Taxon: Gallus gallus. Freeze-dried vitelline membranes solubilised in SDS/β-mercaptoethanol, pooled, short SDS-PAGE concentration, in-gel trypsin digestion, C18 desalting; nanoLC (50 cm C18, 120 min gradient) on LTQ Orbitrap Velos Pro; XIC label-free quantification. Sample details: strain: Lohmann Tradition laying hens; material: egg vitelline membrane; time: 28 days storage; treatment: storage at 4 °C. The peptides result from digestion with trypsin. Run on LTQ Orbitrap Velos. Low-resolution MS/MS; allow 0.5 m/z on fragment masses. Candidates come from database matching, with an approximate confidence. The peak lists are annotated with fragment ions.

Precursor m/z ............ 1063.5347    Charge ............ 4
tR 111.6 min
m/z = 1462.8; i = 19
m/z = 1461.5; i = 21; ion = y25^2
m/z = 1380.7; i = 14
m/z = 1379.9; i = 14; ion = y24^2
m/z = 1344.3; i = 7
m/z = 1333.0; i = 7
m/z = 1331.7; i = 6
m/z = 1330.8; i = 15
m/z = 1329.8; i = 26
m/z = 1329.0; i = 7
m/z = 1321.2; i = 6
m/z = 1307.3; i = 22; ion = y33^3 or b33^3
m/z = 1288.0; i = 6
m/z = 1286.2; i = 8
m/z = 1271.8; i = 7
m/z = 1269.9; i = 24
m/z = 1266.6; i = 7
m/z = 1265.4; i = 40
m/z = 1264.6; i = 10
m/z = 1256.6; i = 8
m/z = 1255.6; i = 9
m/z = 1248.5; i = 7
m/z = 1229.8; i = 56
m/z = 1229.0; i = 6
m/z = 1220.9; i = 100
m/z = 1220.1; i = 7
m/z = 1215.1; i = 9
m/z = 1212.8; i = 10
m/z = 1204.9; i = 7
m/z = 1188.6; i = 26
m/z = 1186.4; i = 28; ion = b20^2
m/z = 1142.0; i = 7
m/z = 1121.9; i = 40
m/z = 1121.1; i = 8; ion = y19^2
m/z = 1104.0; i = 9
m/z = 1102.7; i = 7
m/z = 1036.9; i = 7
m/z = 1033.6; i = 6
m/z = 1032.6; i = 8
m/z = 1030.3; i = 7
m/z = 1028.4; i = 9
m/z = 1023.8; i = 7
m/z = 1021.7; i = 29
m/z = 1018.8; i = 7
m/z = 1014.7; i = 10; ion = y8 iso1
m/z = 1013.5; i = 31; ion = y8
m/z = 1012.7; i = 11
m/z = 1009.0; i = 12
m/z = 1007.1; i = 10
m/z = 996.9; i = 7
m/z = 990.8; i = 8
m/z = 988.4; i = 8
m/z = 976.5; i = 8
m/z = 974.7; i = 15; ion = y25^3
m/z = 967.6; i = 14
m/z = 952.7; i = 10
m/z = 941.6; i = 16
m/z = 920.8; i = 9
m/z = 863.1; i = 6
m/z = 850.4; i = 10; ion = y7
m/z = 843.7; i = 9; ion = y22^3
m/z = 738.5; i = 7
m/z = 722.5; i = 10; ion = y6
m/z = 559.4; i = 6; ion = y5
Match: GFQIM[+15.9949]PHVQYIYTEASESLC[+57.0215]GVKLEVNKYQYLITGR
Confidence: 98%
Modifications: oxidation on M5 and carbamidomethylation on C20; Calculated mass: 4250.1180 Da; Share of listed intensity explained: 20%; Backbone bonds with an ion: 9 of 35